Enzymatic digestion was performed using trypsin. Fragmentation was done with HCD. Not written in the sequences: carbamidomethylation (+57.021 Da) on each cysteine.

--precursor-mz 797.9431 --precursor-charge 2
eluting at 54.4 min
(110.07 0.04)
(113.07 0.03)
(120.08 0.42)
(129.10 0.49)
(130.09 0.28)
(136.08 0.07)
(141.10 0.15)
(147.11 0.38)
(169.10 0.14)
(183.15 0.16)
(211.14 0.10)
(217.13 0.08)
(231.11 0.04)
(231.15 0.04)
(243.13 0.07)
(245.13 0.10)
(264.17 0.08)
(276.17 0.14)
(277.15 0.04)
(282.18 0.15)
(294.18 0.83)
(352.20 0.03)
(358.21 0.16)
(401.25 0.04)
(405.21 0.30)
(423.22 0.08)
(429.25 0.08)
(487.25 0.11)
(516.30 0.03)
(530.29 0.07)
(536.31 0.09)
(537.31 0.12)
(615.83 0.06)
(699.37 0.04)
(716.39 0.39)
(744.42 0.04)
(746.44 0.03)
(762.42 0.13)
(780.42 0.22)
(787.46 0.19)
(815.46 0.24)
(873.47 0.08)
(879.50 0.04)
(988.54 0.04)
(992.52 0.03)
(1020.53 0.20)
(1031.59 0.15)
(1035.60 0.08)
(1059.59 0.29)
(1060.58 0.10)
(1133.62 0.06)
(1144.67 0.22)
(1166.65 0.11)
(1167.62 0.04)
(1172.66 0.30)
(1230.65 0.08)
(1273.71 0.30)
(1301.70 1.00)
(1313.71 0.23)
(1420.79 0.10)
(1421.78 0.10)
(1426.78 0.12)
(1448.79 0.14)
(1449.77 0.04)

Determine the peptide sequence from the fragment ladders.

Precursor m/z 797.9431, charge 2+, neutral mass 1593.872 Da.

Beginning at water plus a proton (19.018), read the y ions from the C-terminus:
y1 147.11: +128.09 = K
y2 294.18: +147.07 = F
y3 423.22: +129.04 = E
y4 536.31: +113.09 = L/I
y6 780.42: +244.11 = tentatively F + P, or L/I + M, order unknown
y7 879.50: +99.08 = V
y8 1035.60: +156.10 = R
y9 1166.65: +131.05 = M
y10 1313.71: +147.06 = F
y11 1426.78: +113.07 = L/I
From the last y ion to the whole peptide (MH+): 168.10 = tentatively A + P, order unknown

Start at 1.007 (a proton) and follow the b series from the N-terminus:
b2 169.10: +168.09 = tentatively A + P, order unknown
b3 282.18: +113.08 = L/I
b4 429.25: +147.07 = F
b6 716.39: +287.14 = tentatively M + R, or T + W, order unknown
b7 815.46: +99.07 = V
b9 1059.59: +244.13 = tentatively F + P, or L/I + M, order unknown
b10 1172.66: +113.07 = L/I
b11 1301.70: +129.04 = E
b12 1448.79: +147.09 = F
From: last b ion; to: whole peptide (MH+ - H2O); difference: 128.08 = K

These steps get as far as [168.09]LFMRV[244.13]LEFK, leaving the gaps open. I and L are not distinguished.

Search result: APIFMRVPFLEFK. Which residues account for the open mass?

- AP: calculated 168.090, observed 168.09
- PF: calculated 244.121, observed 244.13
Total: 1593.874 Da calculated, 1593.872 Da from the precursor.

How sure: almost certain, 99%
Annotation: 1301.70 [b11]; 294.18 [y2]; 129.10 [y1-H2O]; 120.08 [F immonium]; 716.39 [b6]; 147.11 [y1]; 405.21 [y3-H2O]; 1172.66 [b10]; 1273.71 [a11]; 1059.59 [b9]; 130.09 [y1-NH3]; 815.46 [b7]; 1313.71 [y10]; 1144.67 [a10]; 780.42 [y6]; 787.46 [a7]; 358.21 [internal-PIF]; 183.15 [internal-PI-CO]; 282.18 [b3]; 141.10 [a2]; 1031.59 [a9]; 169.10 [b2]; 1448.79 [b12]; 276.17 [y2-H2O]; 762.42 [y12^2]; 1426.78 [y11]; 1166.65 [y9]; 487.25 [internal-PFLE]; 211.14 [internal-PI]; 245.13 [internal-PF]; 536.31 [y4]; 217.13 [internal-PF-CO]; 264.17 [b3-H2O]; 1035.60 [y8]; 423.22 [y3]; 429.25 [b4]; 530.29 [b9^2]; 243.13 [internal-LE]; 699.37 [b6-NH3]; 744.42 [internal-PIFMRV]; 879.50 [y7]; 277.15 [y2-NH3]; 401.25 [a4]